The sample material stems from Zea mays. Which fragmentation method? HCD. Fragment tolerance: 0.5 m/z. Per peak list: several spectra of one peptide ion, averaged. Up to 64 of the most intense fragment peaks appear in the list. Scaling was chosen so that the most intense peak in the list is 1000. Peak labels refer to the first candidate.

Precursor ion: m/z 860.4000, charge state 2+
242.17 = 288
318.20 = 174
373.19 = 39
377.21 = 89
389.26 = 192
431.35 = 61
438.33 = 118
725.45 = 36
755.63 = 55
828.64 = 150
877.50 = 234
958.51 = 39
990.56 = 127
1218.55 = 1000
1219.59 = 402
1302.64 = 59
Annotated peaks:
mz,ion
242.17,b3
377.21,y3
431.35,y4-NH3
877.50,y8
958.51,b9
990.56,y9
1218.55,y11
1219.59,y11 isotope
Possible identities:
* AIGLM[Oxidation]PMIDQGEADDK (90%)
Modified residues: oxidation on M5 | Monoisotopic mass: 1718.7855 Da | Share of listed intensity explained: 73% | Residues the ladder does not order: A1-G3, L4-M5, P6-M7, Q10-A13, D14-K16